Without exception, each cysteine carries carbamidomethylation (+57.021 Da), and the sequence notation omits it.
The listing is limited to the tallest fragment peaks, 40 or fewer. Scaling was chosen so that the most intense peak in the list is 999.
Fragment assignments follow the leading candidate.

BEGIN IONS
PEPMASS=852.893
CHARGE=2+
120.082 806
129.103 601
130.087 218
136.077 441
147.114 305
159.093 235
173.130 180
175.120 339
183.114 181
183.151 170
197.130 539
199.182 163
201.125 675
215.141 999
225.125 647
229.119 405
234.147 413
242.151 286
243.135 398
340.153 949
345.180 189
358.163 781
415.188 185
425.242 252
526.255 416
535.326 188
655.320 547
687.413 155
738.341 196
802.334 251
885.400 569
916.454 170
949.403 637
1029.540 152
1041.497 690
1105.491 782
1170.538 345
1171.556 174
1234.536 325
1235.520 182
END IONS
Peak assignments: 147.114 [y1 +K], 234.147 [y2 +S], 526.255 [y4 +YE], 802.334 [y6 +M(+15.99)E], 949.403 [y7 +F], 1105.491 [y9 +GV], 1234.536 [y10 +E], 243.135 [b2 +EL], 358.163 [b3 +D], 129.103 [y1-H2O], 130.087 [y1-NH3], 345.180 [y3-H2O], 885.400 [y7-CH4SO], 1041.497 [y9-CH4SO], 1170.538 [y10-CH4SO], 225.125 [b2-H2O], 340.153 [b3-H2O], 215.141 [a2], 201.125 [int LD-CO], 229.119 [int LD], 415.188 [int DLEG], 120.082 [imm F], 136.077 [imm Y]
Top hit: ELDLEGVFM(+15.99)EYESK
Estimated probability: 99%
Formula: C75H113N15O28S | Monoisotopic mass: 1703.7600 Da | Share of listed intensity explained: 75% | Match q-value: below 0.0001 | Stretches of unproven order: E1-L2, G6-V7, M9-E10, Y11-E12

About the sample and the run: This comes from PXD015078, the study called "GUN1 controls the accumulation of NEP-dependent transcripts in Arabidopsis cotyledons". The sample material stems from Arabidopsis thaliana. Enzymatic digestion was performed using trypsin. Which instrument? Q Exactive.